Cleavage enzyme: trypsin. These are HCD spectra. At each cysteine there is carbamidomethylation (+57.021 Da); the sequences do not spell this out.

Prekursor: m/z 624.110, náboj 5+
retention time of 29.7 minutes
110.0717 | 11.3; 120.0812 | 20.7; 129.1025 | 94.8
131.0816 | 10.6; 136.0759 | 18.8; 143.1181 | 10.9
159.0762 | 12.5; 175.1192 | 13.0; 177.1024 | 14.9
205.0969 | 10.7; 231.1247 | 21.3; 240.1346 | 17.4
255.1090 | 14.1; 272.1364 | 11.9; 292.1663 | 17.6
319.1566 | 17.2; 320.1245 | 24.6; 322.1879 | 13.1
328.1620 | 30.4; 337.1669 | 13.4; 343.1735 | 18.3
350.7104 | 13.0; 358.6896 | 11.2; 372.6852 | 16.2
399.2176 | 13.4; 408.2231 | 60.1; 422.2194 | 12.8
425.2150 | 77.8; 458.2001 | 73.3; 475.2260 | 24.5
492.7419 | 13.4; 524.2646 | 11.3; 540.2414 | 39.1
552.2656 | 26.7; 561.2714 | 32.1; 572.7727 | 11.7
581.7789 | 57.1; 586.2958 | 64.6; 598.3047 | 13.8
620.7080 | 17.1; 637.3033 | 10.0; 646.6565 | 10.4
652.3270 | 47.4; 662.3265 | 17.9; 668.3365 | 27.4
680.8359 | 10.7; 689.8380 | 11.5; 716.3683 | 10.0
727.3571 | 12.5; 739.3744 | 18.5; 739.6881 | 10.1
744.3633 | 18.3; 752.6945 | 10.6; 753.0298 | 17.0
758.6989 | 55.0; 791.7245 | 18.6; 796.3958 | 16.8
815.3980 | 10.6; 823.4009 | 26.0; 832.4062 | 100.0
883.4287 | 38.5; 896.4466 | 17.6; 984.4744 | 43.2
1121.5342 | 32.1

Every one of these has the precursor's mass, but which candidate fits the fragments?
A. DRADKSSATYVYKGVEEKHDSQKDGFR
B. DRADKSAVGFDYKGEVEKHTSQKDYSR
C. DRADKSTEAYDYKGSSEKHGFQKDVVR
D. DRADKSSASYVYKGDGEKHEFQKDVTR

B fits best. b and y ions matched: 9 for A, 30 for B, 7 for C and 8 for D.

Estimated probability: 0.90
Peak annotations: 832.4062 -> y(14)(2+), 425.2150 -> y(3), 458.2001 -> b(4), 586.2958 -> b(5), 581.7789 -> b(11)(2+), 758.6989 -> y(19)(3+), 652.3270 -> y(16)(3+), 984.4744 -> y(8), 540.2414 -> y(4), 883.4287 -> y(7), 561.2714 -> y(9)(2+), 1121.5342 -> y(9), 328.1620 -> b(6)-18(2+), 668.3365 -> y(5), 552.2656 -> y(9)-18(2+), 823.4009 -> y(14)-18(2+), 320.1245 -> internal-GFD, 120.0812 -> immonium F, 136.0759 -> immonium Y, 791.7245 -> y(20)(3+), 739.3744 -> y(12)(2+), 343.1735 -> b(3), 744.3633 -> b(7), 292.1663 -> internal-YK, 896.4466 -> y(15)(2+), 620.7080 -> prec-17(5+), 796.3958 -> y(6), 372.6852 -> b(7)(2+), 177.1024 -> internal-GF-28, 255.1090 -> b(2)-17, 492.7419 -> y(8)(2+), 337.1669 -> b(6)(2+), 175.1192 -> y(1), 422.2194 -> b(8)(2+), 159.0762 -> internal-SA, 727.3571 -> b(13)(2+), 272.1364 -> b(2), 572.7727 -> b(11)-18(2+), 689.8380 -> y(11)(2+), 524.2646 -> b(10)(2+), 110.0717 -> immonium H, 205.0969 -> internal-GF, 680.8359 -> y(11)-18(2+), 815.3980 -> y(21)(3+), 131.0816 -> internal-SA-28, 739.6881 -> y(18)(3+), 716.3683 -> a(7)